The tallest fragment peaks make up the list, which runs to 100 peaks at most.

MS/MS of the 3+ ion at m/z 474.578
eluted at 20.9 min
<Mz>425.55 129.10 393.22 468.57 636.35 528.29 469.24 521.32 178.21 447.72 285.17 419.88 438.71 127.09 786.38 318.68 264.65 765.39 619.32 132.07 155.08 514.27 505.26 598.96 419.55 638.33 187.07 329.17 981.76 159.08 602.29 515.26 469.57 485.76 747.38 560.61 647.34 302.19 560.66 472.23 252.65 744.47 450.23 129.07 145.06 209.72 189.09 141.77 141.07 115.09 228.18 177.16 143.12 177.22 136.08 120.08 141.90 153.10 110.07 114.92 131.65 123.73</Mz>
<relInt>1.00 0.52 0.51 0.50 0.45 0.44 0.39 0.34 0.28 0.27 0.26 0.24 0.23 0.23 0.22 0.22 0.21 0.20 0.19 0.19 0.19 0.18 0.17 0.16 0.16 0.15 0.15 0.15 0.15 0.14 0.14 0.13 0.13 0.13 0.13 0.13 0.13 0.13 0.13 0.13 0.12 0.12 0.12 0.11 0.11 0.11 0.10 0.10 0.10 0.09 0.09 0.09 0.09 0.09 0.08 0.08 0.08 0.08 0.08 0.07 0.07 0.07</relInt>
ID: RQKDEEDKARF (confident)
Chemical formula: C59H96N20O21
Calculated mass: 1420.7059 Da
Backbone bonds with an ion: 6 of 10
Protein's organism: Homo sapiens
Observed mass: 1420.712 Da
Marked peaks: 120.08 [immonium F] | 252.65 [y4-17^2] | 264.65 [b4^2] | 285.17 [b2] | 318.68 [y5^2] | 329.17 [b5^2] | 393.22 [y3] | 438.71 [y7-18^2] | 447.72 [y7^2] | 468.57 [prec-18^3] | 515.26 [b8^2] | 521.32 [y4] | 528.29 [b4] | 619.32 [y5-17] | 636.35 [y5] | 747.38 [y6-18] | 765.39 [y6] | 786.38 [b6]

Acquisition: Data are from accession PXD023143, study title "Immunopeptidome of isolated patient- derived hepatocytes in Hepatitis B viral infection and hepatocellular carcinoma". Sample species: Homo sapiens. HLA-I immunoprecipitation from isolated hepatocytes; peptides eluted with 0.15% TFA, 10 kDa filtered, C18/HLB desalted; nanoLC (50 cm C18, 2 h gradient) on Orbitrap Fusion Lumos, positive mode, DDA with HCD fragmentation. Sample conditions: extract: HLA-I bound peptides (immunoprecipitation). No protease was used to prepare these peptides. Fragmentation by HCD; spectra measured on Orbitrap Fusion Lumos.